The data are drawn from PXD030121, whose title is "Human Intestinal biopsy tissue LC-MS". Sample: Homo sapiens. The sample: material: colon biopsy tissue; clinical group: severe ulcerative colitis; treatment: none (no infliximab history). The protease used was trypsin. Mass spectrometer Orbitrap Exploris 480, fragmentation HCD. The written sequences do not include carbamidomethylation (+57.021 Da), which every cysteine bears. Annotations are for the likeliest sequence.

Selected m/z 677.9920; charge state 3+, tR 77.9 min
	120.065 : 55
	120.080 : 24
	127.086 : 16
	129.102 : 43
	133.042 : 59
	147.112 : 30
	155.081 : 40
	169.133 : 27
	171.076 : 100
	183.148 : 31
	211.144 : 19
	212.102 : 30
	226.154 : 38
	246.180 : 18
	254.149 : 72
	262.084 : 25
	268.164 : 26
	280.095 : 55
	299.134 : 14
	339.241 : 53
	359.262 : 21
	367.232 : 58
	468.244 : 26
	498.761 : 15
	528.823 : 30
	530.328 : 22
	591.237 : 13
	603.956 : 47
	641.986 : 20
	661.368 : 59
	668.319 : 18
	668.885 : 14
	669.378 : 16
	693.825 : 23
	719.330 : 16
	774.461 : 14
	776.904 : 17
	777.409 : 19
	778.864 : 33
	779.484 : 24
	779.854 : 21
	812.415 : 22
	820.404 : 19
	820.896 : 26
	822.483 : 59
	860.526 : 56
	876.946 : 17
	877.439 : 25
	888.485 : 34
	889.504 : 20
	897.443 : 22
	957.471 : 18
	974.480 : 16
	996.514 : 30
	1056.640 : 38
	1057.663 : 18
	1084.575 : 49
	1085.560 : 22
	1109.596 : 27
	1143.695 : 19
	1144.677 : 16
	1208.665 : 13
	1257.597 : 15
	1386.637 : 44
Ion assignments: 120.065 -> y1 | 120.080 -> Imm-F | 133.042 -> Imm-C(cam) | 183.148 -> a2 | 211.144 -> b2 | 254.149 -> internal PGV | 262.084 -> y2-18 | 268.164 -> b3 | 280.095 -> y2 | 339.241 -> a4 | 367.232 -> b4 | 468.244 -> internal PLQE | 591.237 -> internal PWCF | 668.319 -> internal PLQEAE | 719.330 -> internal PWCFK | 776.904 -> b13^2+ | 777.409 -> b13^2+ isotope | 812.415 -> b14^2+ | 876.946 -> b15^2+ | 957.471 -> b8 | 1085.560 -> b9
Candidate peptides:
* IPGVPWCFKPLQEAECT: secure
PTMs: only the fixed ones; Elemental formula: C92H138N22O26S2; Backbone bonds with an ion: 9 of 16; Protein's organism: Homo sapiens; Measured neutral mass: 2030.954 Da; Cleavage: one end was not made by the enzyme; Order not fixed by the main ion series: I1-P2, P5-F8, P10-E13